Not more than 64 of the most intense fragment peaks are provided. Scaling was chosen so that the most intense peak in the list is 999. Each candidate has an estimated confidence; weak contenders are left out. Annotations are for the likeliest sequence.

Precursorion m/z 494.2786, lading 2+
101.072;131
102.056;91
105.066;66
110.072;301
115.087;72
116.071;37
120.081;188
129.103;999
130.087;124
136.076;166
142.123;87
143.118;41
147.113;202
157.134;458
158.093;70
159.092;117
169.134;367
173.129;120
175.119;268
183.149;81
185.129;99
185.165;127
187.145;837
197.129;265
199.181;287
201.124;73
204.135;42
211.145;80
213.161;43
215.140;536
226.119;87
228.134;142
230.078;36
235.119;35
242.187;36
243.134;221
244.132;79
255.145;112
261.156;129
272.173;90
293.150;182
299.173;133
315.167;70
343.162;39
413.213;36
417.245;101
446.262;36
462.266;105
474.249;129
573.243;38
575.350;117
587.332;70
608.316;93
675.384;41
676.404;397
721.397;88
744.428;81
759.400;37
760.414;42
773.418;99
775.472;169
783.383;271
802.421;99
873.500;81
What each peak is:
- 175.119: y1
- 272.173: y2
- 474.249: y4
- 587.332: y5
- 802.421: y7
- 185.129: b2
- 299.173: b3
- 158.093: y1-NH3
- 255.145: y2-NH3
- 157.134: a2
Putative peptide: AINTLAMPR picked at isotope +1
Est. probability: 80%
Alternatives: none of these (confidence 20%)

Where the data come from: The sample material stems from Neurospora crassa. Sample conditions: strain: FGSC 2489; genotype: wild type; medium: Vogel's salts, pre-grown on 2% sucrose; treatment: cellobiose; dose: 0.5%; time: 2 minute. Cleaved with trypsin. Spectra were acquired on Q Exactive.